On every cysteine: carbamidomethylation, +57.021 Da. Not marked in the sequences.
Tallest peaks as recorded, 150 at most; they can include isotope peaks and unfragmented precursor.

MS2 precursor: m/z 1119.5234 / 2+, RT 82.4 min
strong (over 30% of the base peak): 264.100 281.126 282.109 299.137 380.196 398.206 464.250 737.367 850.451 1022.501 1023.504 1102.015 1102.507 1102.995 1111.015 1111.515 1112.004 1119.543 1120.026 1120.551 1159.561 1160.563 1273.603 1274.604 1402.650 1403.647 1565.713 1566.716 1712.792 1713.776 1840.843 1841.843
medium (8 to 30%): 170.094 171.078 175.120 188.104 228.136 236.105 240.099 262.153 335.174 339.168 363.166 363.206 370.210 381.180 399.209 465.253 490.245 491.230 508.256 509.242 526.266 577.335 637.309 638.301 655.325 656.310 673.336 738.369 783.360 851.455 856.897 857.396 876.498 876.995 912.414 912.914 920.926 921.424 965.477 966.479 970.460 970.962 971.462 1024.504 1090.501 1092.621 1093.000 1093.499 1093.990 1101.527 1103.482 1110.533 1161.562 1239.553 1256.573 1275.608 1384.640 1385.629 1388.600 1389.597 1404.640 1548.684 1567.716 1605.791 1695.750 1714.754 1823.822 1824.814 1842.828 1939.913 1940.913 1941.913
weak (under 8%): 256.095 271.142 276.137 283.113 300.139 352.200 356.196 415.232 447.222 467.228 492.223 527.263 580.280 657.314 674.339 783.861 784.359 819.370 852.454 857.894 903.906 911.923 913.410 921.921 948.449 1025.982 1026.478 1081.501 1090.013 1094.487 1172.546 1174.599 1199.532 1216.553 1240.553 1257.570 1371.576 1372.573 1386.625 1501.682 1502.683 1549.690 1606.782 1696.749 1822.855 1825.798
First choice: not identified
Measured neutral mass: 2237.032 Da

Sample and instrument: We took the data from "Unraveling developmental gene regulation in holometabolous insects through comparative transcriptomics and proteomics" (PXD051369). Source organism: Bombyx mori. Sample conditions: material: whole animal; time: egg, freshly laid (white); stage: egg. Protease for the digest: trypsin. Setup: Orbitrap Exploris 480, HCD.